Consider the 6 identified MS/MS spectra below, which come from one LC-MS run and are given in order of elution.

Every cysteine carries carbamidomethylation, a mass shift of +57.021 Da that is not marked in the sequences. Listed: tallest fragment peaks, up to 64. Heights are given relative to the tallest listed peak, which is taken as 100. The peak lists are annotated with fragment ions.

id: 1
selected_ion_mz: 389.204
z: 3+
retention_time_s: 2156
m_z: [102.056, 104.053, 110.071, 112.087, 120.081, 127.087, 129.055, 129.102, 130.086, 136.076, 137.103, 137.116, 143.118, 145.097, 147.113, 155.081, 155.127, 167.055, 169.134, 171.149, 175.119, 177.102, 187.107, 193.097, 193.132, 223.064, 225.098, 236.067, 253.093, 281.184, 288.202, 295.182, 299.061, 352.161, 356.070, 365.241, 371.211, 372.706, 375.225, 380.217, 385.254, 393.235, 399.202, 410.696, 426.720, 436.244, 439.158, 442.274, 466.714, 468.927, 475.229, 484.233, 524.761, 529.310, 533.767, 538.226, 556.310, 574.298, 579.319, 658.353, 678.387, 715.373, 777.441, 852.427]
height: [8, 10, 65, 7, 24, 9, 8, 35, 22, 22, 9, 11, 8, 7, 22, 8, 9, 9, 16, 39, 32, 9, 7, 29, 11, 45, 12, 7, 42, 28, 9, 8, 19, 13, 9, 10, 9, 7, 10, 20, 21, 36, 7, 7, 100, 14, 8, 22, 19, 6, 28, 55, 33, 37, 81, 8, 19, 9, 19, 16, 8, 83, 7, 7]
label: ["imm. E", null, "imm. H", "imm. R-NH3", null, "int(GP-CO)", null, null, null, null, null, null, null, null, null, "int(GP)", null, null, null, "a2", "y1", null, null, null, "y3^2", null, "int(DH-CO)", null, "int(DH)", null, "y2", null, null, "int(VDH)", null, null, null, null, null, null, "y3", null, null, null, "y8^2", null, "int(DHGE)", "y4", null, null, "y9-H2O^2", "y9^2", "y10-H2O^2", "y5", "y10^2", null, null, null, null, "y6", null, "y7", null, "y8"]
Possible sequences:
- VVDHGESGPLR, probability 0.99
Modified residues: none
Protein match: Protein transport protein Sec24C (SEC24C, P53992)
Precursor neutral mass: 1164.590 Da

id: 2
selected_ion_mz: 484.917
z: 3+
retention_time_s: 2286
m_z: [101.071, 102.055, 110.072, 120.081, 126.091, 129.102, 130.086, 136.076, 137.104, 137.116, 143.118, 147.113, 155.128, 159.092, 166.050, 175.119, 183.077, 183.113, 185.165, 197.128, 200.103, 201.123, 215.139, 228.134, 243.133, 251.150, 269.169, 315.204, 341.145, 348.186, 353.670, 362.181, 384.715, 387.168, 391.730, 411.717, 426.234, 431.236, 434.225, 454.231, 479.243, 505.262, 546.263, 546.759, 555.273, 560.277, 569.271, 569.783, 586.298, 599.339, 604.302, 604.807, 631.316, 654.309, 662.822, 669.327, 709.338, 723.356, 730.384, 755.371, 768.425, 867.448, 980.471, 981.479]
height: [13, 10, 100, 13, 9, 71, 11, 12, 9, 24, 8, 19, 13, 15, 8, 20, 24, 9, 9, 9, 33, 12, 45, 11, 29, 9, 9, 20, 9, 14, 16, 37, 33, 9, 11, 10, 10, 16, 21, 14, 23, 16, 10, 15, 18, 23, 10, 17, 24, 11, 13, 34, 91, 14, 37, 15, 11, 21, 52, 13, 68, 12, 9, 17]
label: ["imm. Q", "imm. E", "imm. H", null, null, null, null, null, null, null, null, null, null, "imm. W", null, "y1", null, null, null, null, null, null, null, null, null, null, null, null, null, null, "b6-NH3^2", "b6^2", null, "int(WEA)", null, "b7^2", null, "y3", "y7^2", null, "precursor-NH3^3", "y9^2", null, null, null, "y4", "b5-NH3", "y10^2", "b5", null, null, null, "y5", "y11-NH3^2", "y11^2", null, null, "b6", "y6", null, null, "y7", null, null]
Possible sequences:
- KWEAAHVAEQQR, probability 0.99
Modified residues: none
Precursor neutral mass: 1451.729 Da

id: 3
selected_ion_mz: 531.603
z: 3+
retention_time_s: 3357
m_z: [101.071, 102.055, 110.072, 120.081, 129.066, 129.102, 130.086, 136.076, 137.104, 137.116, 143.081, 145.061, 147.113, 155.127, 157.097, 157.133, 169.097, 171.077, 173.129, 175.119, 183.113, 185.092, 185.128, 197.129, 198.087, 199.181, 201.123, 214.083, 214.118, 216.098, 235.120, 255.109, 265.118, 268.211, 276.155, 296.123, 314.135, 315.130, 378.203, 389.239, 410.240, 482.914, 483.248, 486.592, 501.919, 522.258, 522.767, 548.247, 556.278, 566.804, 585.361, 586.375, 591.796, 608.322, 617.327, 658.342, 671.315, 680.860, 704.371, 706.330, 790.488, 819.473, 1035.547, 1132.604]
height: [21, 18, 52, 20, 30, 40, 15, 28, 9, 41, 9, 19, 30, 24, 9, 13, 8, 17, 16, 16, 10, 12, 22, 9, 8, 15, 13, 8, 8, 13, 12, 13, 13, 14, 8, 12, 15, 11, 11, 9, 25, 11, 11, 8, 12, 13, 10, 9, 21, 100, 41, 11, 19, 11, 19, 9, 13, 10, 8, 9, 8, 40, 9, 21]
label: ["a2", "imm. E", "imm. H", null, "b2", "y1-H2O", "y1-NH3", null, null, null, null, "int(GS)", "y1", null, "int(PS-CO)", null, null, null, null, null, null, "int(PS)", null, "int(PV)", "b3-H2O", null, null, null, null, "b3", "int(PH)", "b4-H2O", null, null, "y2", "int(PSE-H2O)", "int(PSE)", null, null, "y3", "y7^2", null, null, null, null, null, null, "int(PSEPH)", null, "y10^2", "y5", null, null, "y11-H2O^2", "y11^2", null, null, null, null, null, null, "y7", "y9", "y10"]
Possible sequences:
- AGSGSTPSEPHPVLEK, probability 0.99
Modified residues: none
Protein match: YTH domain-containing family protein 2 (YTHDF2, Q9Y5A9)
Precursor neutral mass: 1591.787 Da

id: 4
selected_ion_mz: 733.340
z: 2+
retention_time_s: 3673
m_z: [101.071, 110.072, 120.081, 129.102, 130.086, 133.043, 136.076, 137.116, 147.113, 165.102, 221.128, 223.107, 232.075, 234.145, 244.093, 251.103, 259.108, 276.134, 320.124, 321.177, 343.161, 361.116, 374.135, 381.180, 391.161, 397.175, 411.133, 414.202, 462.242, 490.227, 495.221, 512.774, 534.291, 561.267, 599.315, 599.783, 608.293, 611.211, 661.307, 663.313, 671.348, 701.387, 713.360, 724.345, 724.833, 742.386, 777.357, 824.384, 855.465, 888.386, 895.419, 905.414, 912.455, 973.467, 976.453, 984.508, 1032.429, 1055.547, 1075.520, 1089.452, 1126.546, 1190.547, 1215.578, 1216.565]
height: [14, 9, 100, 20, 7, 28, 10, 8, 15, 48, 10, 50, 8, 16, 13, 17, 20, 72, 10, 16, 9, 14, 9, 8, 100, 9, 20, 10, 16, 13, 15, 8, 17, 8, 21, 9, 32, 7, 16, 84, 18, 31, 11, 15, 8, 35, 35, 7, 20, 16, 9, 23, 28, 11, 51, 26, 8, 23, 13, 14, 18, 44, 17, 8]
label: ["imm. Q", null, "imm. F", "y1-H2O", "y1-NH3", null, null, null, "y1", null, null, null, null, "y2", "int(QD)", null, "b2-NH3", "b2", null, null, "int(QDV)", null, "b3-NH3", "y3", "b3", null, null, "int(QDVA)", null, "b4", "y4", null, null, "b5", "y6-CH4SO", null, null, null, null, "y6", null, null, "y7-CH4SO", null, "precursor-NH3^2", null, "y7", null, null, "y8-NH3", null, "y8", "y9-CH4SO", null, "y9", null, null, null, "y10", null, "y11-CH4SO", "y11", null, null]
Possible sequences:
- FQDVAQNPANM[Oxidation]SK, probability 0.99
Modified residues: oxidation on M11
Precursor neutral mass: 1464.665 Da

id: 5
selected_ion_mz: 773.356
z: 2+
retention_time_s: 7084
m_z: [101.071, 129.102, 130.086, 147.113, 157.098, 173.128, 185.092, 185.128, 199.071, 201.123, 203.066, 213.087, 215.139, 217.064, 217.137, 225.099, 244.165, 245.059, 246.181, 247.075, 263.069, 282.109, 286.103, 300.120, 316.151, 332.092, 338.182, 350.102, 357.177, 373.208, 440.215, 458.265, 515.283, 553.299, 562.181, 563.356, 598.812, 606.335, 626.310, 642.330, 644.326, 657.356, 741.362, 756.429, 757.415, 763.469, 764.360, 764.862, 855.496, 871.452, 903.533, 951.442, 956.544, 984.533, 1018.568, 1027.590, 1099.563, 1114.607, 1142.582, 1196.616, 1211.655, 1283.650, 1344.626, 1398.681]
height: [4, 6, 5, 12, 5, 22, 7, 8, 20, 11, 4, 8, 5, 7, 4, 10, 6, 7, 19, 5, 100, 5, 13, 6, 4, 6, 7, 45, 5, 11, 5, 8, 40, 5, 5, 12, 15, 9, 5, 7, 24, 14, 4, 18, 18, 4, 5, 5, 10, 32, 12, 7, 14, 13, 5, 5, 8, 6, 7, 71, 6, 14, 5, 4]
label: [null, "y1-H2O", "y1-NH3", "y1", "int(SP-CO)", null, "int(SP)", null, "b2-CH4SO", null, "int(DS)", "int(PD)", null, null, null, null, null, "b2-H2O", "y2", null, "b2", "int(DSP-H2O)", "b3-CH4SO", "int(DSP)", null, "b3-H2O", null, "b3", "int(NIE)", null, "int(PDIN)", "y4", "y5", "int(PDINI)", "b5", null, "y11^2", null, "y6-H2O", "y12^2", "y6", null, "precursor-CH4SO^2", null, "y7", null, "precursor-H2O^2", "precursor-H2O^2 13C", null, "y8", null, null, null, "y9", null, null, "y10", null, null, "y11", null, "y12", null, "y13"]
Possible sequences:
- M[Oxidation]DSPDINIEGPDVK, probability 0.99
Modified residues: oxidation on M1
Protein match: Neuroblast differentiation-associated protein AHNAK (AHNAK, Q09666)
Precursor neutral mass: 1544.697 Da

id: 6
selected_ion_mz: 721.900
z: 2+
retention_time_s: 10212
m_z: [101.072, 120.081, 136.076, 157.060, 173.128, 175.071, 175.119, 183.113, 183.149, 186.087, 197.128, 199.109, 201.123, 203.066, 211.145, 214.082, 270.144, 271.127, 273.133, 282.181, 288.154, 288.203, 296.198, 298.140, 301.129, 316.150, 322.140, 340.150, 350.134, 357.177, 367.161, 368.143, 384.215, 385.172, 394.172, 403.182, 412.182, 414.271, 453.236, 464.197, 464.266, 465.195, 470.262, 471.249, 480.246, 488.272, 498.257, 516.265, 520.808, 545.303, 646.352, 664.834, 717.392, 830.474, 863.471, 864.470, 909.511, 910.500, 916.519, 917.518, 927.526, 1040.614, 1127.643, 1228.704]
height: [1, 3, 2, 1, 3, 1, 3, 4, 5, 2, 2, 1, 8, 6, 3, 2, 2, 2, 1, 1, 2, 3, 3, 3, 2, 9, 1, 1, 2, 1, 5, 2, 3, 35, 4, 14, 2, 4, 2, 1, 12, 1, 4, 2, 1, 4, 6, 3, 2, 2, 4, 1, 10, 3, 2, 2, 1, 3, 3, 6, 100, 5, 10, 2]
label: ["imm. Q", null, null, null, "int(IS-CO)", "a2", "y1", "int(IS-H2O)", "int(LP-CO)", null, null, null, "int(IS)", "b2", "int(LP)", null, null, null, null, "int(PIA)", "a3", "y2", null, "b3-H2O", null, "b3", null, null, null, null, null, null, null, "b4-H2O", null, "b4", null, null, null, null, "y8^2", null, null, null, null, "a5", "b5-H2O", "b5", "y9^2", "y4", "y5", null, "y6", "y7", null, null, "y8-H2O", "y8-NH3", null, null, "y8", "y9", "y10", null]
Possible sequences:
- SDISLPIATQELR, probability 0.99
Modified residues: none
Protein match: Extended synaptotagmin-2 (ESYT2, A0FGR8)
Precursor neutral mass: 1441.785 Da

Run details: Biological source: Homo sapiens. Which fragmentation method? HCD.